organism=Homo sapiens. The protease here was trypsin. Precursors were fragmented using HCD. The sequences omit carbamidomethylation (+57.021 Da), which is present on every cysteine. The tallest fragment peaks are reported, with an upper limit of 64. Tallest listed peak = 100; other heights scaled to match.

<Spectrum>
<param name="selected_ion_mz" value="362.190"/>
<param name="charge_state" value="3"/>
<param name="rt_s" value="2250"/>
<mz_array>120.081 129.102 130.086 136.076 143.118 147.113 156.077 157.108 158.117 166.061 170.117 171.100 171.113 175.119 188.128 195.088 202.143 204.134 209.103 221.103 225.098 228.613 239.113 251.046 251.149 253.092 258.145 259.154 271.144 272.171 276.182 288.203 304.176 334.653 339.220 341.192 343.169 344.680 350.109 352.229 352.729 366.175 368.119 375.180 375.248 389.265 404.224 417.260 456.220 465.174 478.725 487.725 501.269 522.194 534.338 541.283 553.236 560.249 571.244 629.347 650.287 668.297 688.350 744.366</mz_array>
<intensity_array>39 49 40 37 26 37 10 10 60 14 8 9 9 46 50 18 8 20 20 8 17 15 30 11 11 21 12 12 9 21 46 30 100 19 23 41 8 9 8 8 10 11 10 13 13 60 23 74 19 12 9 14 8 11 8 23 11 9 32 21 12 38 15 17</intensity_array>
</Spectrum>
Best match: RFLPDDHGK, probable
Modified residues: none | Calculated monoisotopic mass: 1083.5461 Da | Intensity explained: 53% | Bond coverage: 7 of 8
Marked peaks:
304.176,b2
417.260,b3
389.265,a3
129.102,y1-H2O
276.182,a2
341.192,y3
130.086,y1-NH3
120.081,immonium F
668.297,y6
147.113,y1
571.244,y5
253.092,int(DH)
204.134,y2
334.653,y6++
456.220,y4
195.088,int(HG)
225.098,int(DH-CO)
744.366,b6
228.613,y4++
465.174,int(PDDH)
650.287,y6-H2O
553.236,y5-H2O
522.194,int(PDDHG)
368.119,int(DDH)
171.100,y3++